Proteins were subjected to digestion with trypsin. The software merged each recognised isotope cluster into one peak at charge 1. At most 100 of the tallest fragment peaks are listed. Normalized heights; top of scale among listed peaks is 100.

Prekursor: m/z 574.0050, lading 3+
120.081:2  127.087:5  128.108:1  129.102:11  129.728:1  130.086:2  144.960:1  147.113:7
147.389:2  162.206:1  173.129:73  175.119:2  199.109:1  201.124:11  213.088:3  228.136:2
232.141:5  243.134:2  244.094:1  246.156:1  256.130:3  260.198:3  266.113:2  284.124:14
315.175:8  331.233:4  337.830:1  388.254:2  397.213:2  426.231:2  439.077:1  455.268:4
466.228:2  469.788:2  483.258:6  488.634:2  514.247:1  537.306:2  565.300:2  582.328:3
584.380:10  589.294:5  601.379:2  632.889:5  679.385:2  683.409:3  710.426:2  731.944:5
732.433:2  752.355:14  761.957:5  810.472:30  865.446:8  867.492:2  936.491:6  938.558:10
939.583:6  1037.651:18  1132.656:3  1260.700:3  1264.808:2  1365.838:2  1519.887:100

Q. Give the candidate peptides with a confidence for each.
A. SIGPTNIVKPEPVQLK
Confidence: 99%

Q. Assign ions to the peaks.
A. 1519.887 [y14], 173.129 [a2], 810.472 [y7], 1037.651 [y9], 201.124 [b2], 129.102 [y1-H2O], 938.558 [y8], 584.380 [y5], 147.113 [y1], 731.944 [y13++], 632.889 [y11++], 683.409 [y12++], 260.198 [y2], 256.130 [internal-GPT], 130.086 [y1-NH3], 469.788 [y8++], 388.254 [y3], 228.136 [internal-NI], 199.109 [internal-PT]

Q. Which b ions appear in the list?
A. b2.

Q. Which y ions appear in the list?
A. y1, y2, y3, y5, y7, y8, y9, y11, y12, y13 and y14.

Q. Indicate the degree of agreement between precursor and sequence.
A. Calculated m/z 574.0050 implies an error of +0.1 ppm.